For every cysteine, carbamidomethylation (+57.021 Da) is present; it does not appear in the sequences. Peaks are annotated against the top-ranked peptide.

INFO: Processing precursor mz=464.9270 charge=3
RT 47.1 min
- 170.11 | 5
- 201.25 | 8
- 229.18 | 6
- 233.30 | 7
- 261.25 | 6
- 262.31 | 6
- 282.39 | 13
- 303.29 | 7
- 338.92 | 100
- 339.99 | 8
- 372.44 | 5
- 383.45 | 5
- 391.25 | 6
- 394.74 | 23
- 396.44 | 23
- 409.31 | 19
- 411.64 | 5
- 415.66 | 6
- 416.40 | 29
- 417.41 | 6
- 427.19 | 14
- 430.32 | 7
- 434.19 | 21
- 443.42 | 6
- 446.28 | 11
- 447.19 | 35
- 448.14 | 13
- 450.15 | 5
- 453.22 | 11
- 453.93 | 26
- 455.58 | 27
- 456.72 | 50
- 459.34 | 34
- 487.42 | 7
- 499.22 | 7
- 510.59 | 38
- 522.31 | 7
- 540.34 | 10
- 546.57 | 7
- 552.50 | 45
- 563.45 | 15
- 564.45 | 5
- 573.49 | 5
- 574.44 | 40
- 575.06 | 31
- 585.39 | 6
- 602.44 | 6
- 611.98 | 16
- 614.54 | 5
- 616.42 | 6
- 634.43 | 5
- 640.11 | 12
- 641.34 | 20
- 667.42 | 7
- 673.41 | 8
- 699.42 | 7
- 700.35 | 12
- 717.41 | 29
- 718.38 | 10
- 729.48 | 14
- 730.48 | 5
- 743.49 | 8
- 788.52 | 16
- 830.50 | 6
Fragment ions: {"y2": 303.29, "y3": 416.40, "y4": 563.45, "y4^2": 282.39, "y5^2": 338.92, "y6^2": 396.44, "y7^2": 453.93, "y8^2": 510.59, "y9^2": 574.44, "y10^2": 640.11, "y10^3": 427.19, "b4": 487.42, "b5": 602.44, "b6": 717.41, "b7": 830.50, "b2-NH3": 229.18, "b6-H2O": 699.42, "prec-H2O^3": 459.34, "y3 iso1": 417.41, "y4 iso1": 564.45, "b6 iso1": 718.38}
Leading candidate: NMKLDDLFLKR (0.99)
Chemical formula: C62H105N17O17S
Calculated monoisotopic mass: 1391.7595 Da
Protein's organism: Rattus norvegicus
Precursor neutral mass: 1391.759 Da

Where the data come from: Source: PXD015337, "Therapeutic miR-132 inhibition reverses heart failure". The sample was sourced from Rattus norvegicus. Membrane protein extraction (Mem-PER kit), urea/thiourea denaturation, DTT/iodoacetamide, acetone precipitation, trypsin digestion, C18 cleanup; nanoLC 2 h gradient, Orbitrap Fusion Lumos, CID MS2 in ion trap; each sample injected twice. Experimental condition: material: neonatal rat cardiomyocytes, membrane protein fraction. Peptides were produced with trypsin as the protease. Analysis was carried out on Orbitrap Fusion Lumos. Fragment m/z values are accurate only to about 0.5.